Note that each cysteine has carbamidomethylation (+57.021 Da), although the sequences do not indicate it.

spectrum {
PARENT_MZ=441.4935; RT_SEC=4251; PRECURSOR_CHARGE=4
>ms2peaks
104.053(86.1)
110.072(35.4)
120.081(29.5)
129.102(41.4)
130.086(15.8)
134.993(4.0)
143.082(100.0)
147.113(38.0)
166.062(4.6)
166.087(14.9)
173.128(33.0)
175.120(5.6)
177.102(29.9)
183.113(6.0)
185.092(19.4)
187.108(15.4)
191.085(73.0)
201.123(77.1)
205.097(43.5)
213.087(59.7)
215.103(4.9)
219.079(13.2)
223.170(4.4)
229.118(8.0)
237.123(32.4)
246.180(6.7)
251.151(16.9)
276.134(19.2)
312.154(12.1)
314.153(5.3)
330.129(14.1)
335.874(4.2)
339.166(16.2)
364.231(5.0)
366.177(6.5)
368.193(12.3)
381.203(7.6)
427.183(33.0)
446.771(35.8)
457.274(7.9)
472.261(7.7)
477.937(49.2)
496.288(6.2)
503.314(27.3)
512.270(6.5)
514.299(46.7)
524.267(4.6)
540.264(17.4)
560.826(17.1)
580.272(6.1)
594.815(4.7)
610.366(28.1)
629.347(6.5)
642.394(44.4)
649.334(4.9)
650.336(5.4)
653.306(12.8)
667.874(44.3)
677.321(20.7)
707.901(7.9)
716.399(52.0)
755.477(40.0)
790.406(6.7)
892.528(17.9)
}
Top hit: ISMPDVDLHLKGPNVK [very high]
Mods: none; Chemical formula: C78H131N21O23S; Precursor error: +0.1 ppm; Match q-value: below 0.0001; Protein: Neuroblast differentiation-associated protein AHNAK (AHNAK, Q09666); Protein positions: 818-833; Neutral mass: 1761.945 Da; Residues the ladder does not order: I1-S2, P13-N14
Labelled peaks: {"104.053": "immonium M", "110.072": "immonium H", "129.102": "y1-H2O", "130.086": "y1-NH3", "147.113": "y1", "173.128": "a2", "183.113": "b2-H2O", "185.092": "PD-CO internal", "187.108": "DV-CO internal", "191.085": "SM-CO internal", "201.123": "b2", "213.087": "PD internal", "215.103": "DV internal", "219.079": "SM internal", "229.118": "DL internal", "246.180": "y2", "251.151": "LH internal", "312.154": "PDV internal", "314.153": "b3-H2O", "330.129": "DVD internal", "335.874": "y9³⁺", "364.231": "LHL internal", "366.177": "DLH internal", "368.193": "GPNV internal", "427.183": "PDVD internal", "446.771": "y8²⁺", "457.274": "y4", "477.937": "y13³⁺", "503.314": "y9²⁺", "514.299": "y5", "540.264": "PDVDL internal", "560.826": "y10²⁺", "610.366": "y11²⁺", "642.394": "y6", "667.874": "y12²⁺", "677.321": "PDVDLH internal", "716.399": "y13²⁺", "755.477": "y7", "892.528": "y8"}

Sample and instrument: Derived from Homo sapiens. Recorded for this sample: strain: U2OS; material: cells. Proteins were proteolysed with trypsin. Run on Q Exactive.